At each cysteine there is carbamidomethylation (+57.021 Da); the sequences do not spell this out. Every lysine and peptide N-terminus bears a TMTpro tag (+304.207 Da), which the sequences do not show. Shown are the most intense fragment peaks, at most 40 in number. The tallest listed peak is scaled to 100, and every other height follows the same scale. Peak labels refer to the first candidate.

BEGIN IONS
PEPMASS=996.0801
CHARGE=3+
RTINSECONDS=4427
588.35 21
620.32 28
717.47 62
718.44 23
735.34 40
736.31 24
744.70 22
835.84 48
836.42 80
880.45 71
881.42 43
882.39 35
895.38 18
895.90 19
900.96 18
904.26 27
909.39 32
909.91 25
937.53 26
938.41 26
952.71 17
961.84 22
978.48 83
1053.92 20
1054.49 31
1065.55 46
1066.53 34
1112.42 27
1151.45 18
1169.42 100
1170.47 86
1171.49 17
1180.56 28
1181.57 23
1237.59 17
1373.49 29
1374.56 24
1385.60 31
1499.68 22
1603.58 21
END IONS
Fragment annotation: 620.32 y6+, 735.34 y7+, 882.39 y8+, 1112.42 y10+, 1169.42 y11+, 1373.49 y13+, 744.70 y14++, 904.26 y17++, 961.84 y18++, 1053.92 y20++, 588.35 b3+, 717.47 b4+, 880.45 b5+, 937.53 b6+, 1065.55 b7+, 1180.56 b8+, 1237.59 b9+, 1499.68 b11+, 835.84 b13++, 909.39 b14++, 1151.45 y11-H2O+, 718.44 b4+ iso1, 736.31 y7+ iso1, 881.42 b5+ iso1, 1066.53 b7+ iso1, 1170.47 y11+ iso1, 1181.57 b8+ iso1, 1374.56 y13+ iso1
Ranking:
- GPEEYGQDGFDNGFGDDFDDDGSAR, almost certain
Calculated mass: 2985.2134 Da; Error: +1.7 ppm; Intensity explained: 72%; Protein: Uncharacterized protein (KY5_5504, A0A291QFY4); Protein's organism: Streptomyces formicae; Residues whose order the peaks leave open: G1-E3, F10-D11, D20-R25

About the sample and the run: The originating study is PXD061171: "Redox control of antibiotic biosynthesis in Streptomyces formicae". The sample is from Streptomyces formicae. Experimental condition: material: whole-cell biomass; medium: SFM agar; time: 5 days growth. Digest: trypsin. Fragmentation by CID; spectra measured on Orbitrap Eclipse. Fragment m/z values are accurate only to about 0.5.